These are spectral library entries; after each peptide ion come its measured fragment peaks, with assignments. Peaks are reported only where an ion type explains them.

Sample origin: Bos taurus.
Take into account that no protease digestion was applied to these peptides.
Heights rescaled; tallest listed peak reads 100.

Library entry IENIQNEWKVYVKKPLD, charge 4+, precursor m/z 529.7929
136.075,5(Imm-Y)  200.139,16(internal NI-28)  215.138,22(a2)  228.133,4(internal NI)  243.133,15(b2)  244.092,6(internal EN)
344.180,9(y3)  357.176,7(b3)  472.275,5(y4)  600.371,6(y5)  699.438,6(y6)  814.941,4(y13-18^2)
862.500,12(y7)  961.564,9(y8)  1089.657,6(y9)  1275.741,16(y10)  1404.782,11(y11)  1501.801,9(y12-17)
1518.827,52(y12)  1629.864,60(y13-17)  1646.885,82(y13)  1759.971,48(y14)  1856.979,12(y15-17)  1874.012,97(y15)
1985.040,100(y16-18)  2003.054,78(y16)  2116.141,42(precursor)
Match confidence: 99%